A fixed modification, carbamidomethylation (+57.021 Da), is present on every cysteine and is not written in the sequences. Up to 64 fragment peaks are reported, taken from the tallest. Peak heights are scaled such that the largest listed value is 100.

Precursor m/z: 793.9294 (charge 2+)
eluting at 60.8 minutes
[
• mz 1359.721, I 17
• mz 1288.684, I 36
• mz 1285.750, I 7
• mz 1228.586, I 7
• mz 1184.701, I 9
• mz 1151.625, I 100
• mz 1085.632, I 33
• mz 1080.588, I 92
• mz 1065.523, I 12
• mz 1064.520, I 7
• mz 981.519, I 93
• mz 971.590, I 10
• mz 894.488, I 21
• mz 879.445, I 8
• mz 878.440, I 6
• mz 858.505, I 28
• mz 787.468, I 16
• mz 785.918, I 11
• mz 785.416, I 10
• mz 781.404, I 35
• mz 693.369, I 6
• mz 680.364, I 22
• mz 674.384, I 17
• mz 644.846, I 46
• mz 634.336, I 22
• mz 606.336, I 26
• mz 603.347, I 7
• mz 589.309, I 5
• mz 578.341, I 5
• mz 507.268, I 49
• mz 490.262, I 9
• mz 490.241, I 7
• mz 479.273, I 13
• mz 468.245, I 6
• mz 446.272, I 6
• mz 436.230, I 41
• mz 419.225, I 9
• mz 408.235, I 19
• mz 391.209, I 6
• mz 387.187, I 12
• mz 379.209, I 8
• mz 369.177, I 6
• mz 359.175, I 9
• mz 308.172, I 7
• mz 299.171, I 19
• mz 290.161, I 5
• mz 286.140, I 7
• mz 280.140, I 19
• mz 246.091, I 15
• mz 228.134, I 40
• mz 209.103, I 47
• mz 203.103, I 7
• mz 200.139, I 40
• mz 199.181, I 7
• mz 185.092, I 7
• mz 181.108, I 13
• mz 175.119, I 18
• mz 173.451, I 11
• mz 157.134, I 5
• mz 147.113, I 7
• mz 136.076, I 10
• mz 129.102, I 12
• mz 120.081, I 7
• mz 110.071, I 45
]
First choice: NIAHAVSLFGMATVR
Chance of being right: 0.99
Competing matches: n/a
Formula: C70H115N21O19S | Monoisotopic mass: 1585.8399 Da | Bonds covered: 10 of 14 | Observed mass: 1585.844 Da | Order not shown by the fragments: N1-I2, G10-M11, A12-V14
Peaks accounted for:
110.071: immonium H
120.081: immonium F
175.119: y1
181.108: int. AH-CO
200.139: a2
209.103: int. AH
228.134: b2
280.140: int. AHA
299.171: b3
308.172: int. HAV
379.209: int. AHAV
391.209: y7^2
408.235: a4
436.230: b4
446.272: y4
479.273: a5
490.241: b5-NH3
507.268: b5
578.341: a6
589.309: b6-NH3
606.336: b6
634.336: y6
644.846: y12^2
680.364: y13^2
693.369: b7
781.404: y7
785.416: precursor-NH3^2
785.918: precursor-NH3^2+i
894.488: y8
981.519: y9
1080.588: y10
1151.625: y11
1288.684: y12
1359.721: y13

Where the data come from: The study covers Sulfurospirillum multivorans and Sulfurospirillum cavolei NBRC 109482. Sample conditions: material: cells; extract: crude extract, short SDS gel cleanup. Protein cleavage by trypsin. The measurements used Orbitrap Fusion as the mass spectrometer and HCD for fragmentation.